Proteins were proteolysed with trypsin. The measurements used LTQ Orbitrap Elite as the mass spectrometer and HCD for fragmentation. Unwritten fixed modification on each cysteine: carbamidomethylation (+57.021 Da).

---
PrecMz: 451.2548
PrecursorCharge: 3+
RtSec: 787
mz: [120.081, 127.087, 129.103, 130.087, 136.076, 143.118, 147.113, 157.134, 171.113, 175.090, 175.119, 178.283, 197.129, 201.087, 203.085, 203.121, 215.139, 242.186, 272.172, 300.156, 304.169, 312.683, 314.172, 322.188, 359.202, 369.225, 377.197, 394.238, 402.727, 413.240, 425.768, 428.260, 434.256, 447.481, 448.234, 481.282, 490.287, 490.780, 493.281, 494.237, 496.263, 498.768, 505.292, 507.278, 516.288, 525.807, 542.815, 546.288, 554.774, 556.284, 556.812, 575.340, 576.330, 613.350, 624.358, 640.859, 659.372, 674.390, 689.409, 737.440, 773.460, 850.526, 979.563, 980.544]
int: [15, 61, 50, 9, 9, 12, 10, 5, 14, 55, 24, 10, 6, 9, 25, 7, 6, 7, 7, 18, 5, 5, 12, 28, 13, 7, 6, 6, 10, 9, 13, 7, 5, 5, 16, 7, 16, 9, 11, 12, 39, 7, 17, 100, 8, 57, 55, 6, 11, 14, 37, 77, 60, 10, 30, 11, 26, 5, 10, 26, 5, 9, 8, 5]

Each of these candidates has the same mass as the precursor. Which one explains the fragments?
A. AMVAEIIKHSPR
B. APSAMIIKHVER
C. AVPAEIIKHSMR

A
A count of matched b and y ions gives 16 for A, 2 for B and 4 for C.

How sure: high, 99%
Ions assigned: a2 (175.090), y1 (175.119), b2 (203.085), y2 (272.172), internal VAE (300.156), y5-NH3++ (304.169), y5++ (312.683), internal AEI (314.172), y3 (359.202), y6++ (369.225), internal VAEI (413.240), y7++ (425.768), y8-H2O++ (481.282), y8++ (490.287), y4 (496.263), y9++ (525.807), y10++ (575.340), y5 (624.358), y11++ (640.859), y6 (737.440), y7 (850.526), y8 (979.563)